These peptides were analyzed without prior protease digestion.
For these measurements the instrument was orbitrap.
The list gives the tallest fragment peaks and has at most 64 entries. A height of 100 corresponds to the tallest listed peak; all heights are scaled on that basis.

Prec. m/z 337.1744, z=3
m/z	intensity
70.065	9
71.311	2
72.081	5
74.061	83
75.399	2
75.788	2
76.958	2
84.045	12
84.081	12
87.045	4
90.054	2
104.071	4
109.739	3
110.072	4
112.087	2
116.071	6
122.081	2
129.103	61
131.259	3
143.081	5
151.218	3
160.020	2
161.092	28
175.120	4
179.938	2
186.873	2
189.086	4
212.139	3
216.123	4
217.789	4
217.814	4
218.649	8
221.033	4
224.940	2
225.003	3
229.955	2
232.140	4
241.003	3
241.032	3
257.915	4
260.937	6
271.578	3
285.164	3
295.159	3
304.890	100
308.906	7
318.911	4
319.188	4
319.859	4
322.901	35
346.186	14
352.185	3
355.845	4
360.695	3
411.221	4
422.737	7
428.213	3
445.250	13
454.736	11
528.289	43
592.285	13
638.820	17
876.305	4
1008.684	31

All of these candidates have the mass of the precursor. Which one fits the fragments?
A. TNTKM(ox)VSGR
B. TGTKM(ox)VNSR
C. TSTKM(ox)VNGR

C, namely TSTKM(ox)VNGR.

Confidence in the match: 99%
Assignments:
72.081 → immonium V
74.061 → a(1)+
84.081 → immonium K-NH3
112.087 → immonium R-NH3
161.092 → a(2)+
175.120 → y(1)+
189.086 → b(2)+
232.140 → y(2)+
346.186 → y(3)+
352.185 → y(6)-NH3++
360.695 → y(6)++
411.221 → y(7)++
422.737 → y(8)-CH4SO++
445.250 → y(4)+
454.736 → y(8)++
528.289 → y(5)-CH4SO+
592.285 → y(5)+